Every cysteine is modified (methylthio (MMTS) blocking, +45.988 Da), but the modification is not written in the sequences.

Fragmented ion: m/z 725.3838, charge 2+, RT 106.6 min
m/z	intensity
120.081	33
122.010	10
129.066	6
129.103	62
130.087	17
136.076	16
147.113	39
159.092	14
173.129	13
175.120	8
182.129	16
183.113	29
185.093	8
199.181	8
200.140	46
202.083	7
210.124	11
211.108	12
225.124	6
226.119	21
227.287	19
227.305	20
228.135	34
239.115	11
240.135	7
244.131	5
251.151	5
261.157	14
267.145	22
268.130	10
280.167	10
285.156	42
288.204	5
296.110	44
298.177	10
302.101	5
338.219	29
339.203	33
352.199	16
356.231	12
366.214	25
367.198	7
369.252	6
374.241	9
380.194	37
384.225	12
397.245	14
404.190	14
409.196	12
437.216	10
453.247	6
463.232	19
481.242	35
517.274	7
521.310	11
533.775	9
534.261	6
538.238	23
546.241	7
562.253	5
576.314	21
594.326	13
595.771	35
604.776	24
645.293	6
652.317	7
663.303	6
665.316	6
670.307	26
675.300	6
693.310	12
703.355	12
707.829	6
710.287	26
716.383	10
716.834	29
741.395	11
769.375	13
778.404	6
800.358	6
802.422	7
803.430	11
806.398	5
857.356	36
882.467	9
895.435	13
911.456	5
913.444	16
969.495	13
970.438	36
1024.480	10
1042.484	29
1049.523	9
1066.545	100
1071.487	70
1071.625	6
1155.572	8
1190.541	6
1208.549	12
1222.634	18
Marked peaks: y9 (1066.545), y1-H2O (129.103), a2 (200.140), b3 (285.156), y1 (147.113), b2 (228.135), Imm-F (120.081), y5 (670.307), b4-H2O (366.214), b3-H2O (267.145), y11 (1222.634), y1-NH3 (130.087), int VPSL (397.245), y2 (261.157), y8 (969.495), y6 (769.375), y3-H2O (356.231), b4 (384.225), int PSLVCF (693.310), b2-NH3 (211.108), y4 (521.310), b2-H2O (210.124), p-H2O^2 (716.383), int PSL (298.177), int PSL-H2O (280.167), b3-NH3 (268.130), y9^2 (533.775), y3 (374.241), y7 (882.467), y9-NH3 (1049.523), b4-NH3 (367.198), int PSLVC (546.241), b9-H2O (911.456), y2-NH3 (244.131)
Likeliest peptide: QVGVPSLVCFLNK - 0.99
Modifications: only the fixed ones; Precursor error: +0.7 ppm; Explained intensity: 40%; Cleavages seen: 11 of 12; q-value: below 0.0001; Precursor neutral mass: 1448.753 Da; Order not fixed by the main ion series: Q1-V2

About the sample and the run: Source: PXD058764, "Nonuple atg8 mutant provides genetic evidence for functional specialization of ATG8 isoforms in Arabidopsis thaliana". Source organism: Arabidopsis thaliana. Experimental condition: strain: Col-0; material: seedlings, 7-day-old; extract: streptavidin pull-down of biotinylated proteins, on-bead trypsin digest. The digesting enzyme was trypsin. The spectra come from Orbitrap Exploris 480, and fragmentation was by HCD.